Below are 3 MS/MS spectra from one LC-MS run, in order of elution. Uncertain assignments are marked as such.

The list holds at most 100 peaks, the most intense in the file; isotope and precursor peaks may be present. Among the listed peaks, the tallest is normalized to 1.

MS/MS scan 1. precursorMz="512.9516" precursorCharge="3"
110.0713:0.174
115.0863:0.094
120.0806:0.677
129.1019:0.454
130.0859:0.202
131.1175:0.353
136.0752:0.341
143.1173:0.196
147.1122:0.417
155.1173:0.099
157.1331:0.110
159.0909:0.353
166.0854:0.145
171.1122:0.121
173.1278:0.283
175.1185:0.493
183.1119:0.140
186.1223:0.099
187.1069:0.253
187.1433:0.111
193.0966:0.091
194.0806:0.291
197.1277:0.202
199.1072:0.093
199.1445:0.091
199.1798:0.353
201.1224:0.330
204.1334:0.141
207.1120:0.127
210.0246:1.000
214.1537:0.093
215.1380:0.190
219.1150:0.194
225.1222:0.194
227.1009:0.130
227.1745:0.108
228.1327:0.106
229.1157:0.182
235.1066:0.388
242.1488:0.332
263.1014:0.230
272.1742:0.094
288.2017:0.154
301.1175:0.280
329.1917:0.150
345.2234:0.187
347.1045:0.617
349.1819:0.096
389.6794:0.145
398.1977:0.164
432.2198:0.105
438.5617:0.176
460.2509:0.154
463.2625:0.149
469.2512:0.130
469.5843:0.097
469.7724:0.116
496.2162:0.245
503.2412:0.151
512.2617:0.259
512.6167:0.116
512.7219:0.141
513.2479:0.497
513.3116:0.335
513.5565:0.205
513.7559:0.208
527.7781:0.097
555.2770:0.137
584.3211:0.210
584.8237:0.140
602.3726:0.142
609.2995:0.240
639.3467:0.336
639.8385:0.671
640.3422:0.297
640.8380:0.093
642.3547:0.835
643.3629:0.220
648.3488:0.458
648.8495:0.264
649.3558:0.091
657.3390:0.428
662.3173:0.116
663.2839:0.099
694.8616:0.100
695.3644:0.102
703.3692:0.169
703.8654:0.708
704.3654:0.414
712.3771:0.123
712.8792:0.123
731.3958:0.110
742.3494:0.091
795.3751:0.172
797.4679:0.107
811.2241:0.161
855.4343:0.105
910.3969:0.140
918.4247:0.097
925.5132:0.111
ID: LQQLEH[Carbamidomethyl]ELQTLK
Confidence in the match: about even, 55%
Competing matches: LQQLEHE[Carbamidomethyl]LQTLK (less likely, 15%); none of these (less likely, 30%)
These differ only in where the modification sits.
Annotation, taking the likeliest candidate: Imm-H 110.07 | y1-H2O 129.10 | y1-NH3 130.09 | y1 147.11 | a2 214.15 | b2-NH3 225.12 | b2 242.15 | y8(2+) 527.78 | y9(2+) 584.32 | y9(2+)+i 584.82 | y10-H2O(2+) 639.35 | y10-NH3(2+) 639.84 | y10-NH3(2+)+i 640.34 | y10-NH3(2+)+2i 640.84 | y10(2+) 648.35 | y10(2+)+i 648.85 | y10(2+)+2i 649.36 | y11-H2O(2+) 703.37 | y11-NH3(2+) 703.87 | y11-NH3(2+)+i 704.37 | y11(2+) 712.38 | y11(2+)+i 712.88 | b7-NH3 918.42 | y7 925.51

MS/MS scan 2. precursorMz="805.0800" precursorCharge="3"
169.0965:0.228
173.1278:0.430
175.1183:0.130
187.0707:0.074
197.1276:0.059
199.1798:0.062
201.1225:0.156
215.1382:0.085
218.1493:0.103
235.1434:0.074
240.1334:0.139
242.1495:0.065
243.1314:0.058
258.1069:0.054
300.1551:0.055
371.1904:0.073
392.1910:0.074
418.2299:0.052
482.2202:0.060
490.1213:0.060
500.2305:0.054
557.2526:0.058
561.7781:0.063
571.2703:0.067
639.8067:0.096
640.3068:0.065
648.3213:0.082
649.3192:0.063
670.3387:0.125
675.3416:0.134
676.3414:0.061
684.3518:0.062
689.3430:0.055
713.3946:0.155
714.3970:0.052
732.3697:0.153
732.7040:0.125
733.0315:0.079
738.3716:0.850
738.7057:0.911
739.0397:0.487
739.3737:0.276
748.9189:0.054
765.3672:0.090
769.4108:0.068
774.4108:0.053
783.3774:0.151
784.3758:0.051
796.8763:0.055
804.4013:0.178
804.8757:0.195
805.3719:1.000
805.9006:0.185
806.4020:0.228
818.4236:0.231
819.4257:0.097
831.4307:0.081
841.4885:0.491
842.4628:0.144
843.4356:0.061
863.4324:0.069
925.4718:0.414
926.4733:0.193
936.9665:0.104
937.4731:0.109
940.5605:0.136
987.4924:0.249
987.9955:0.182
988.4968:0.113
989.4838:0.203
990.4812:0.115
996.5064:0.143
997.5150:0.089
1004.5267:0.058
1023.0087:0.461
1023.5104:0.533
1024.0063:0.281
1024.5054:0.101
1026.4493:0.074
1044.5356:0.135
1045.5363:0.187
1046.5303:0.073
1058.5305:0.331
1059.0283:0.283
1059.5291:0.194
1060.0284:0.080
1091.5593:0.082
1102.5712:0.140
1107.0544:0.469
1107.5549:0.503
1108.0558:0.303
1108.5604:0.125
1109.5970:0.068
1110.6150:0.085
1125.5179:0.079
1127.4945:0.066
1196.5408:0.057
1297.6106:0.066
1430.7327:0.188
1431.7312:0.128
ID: SIPAATFTH[Carbamidomethyl]PEISSVGLTEAEAK
Confidence in the match: more likely than not, 70%
Competing matches: none of these (less likely, 30%)
Annotation: a2 173.13 | b2 201.12 | y2 218.15 | int(PAA) 240.13 | y4 418.23 | y6 648.32 | y6+i 649.32 | y21(3+) 738.37 | y21(3+)+i 738.71 | y21(3+)+2i 739.04 | y21(3+)+3i 739.37 | y8 818.42 | y8+i 819.43 | y16(2+) 863.43 | y17(2+) 936.97 | y17(2+)+i 937.47 | y18(2+) 987.49 | y18(2+)+i 988.00 | y18(2+)+2i 988.50 | y10 1004.53 | y19(2+) 1023.01 | y19(2+)+i 1023.51 | y19(2+)+2i 1024.01 | y19(2+)+3i 1024.51 | y20(2+) 1058.53 | y20(2+)+i 1059.03 | y20(2+)+2i 1059.53 | y20(2+)+3i 1060.03 | y11 1091.56 | y21(2+) 1107.05 | y21(2+)+i 1107.55 | y21(2+)+2i 1108.06 | y21(2+)+3i 1108.56 | y14 1430.73 | y14+i 1431.73

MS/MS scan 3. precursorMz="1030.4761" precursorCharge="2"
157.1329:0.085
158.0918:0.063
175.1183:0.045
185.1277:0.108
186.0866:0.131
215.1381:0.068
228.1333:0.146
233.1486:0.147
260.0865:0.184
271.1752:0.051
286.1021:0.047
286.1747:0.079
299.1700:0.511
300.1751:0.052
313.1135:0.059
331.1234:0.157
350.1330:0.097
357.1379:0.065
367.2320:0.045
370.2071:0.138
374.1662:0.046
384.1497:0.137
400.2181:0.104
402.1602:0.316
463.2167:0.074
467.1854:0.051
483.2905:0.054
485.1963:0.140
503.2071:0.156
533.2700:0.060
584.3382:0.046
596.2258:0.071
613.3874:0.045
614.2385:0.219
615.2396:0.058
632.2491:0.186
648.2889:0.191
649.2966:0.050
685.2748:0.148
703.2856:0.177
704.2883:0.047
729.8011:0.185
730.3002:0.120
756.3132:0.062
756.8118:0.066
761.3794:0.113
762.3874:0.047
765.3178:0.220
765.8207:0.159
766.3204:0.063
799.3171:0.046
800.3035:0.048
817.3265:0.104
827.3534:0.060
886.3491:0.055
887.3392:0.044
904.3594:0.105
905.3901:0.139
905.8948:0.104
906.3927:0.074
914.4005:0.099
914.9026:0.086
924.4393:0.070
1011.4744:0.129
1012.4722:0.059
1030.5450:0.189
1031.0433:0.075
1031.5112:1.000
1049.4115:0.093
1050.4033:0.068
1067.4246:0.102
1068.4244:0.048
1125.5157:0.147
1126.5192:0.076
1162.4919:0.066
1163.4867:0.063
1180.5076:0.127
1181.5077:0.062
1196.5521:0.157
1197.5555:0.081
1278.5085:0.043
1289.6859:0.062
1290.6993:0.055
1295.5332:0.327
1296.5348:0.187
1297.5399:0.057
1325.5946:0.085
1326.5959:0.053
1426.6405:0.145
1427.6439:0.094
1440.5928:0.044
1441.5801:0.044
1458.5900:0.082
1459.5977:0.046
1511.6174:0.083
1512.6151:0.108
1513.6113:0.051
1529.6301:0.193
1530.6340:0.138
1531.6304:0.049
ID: SGDAATEANSYIDYAINALT
Confidence in the match: almost certain, 99%
Competing matches: -
PTMs: none | Monoisotopic mass: 2058.9382 Da | Matched intensity: 56%
Annotation: int(AI-CO) 157.13 | int(AN-CO) 158.09 | int(AI) 185.13 | int(AN) 186.09 | y2-H2O 215.14 | int(IN) 228.13 | y2 233.15 | b3 260.09 | y3-H2O 286.17 | int(AIN) 299.17 | int(AIN)+i 300.18 | b4-H2O 313.11 | b4 331.12 | int(DYA) 350.13 | int(AINA) 370.21 | a5 374.17 | b5-H2O 384.15 | y4-H2O 400.22 | b5 402.16 | int(IDYA) 463.22 | b6-H2O 485.20 | b6 503.21 | y6-H2O 584.34 | b7-H2O 614.24 | b7-H2O+i 615.24 | b7 632.25 | b8-H2O 685.27 | b8 703.29 | b8+i 704.29 | b9-H2O 799.32 | b9-NH3 800.30 | b9 817.33 | b10-H2O 886.35 | b10-NH3 887.34 | b10 904.36 | b11-H2O 1049.41 | b11 1067.42 | b11+i 1068.42 | b12-H2O 1162.49 | b12-H2O+i 1163.49 | b12 1180.51 | b12+i 1181.51 | b13-NH3 1278.51 | b13 1295.53 | b13+i 1296.53 | b13+2i 1297.54 | b14-H2O 1440.59 | b14 1458.59 | b14+i 1459.60 | b15-H2O 1511.62 | b15-NH3 1512.62 | b15-NH3+i 1513.61 | b15 1529.63 | b15+i 1530.63 | b15+2i 1531.63

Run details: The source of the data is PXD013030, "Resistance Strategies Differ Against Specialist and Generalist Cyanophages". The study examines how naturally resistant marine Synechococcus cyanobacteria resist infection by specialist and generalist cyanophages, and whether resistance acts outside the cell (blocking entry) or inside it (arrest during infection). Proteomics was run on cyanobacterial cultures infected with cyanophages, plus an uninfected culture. Sample conditions: organism: Synechococcus; treatment: cyanophage infection. Proteins were subjected to digestion with trypsin. Recorded with HCD fragmentation (instrument: Q Exactive).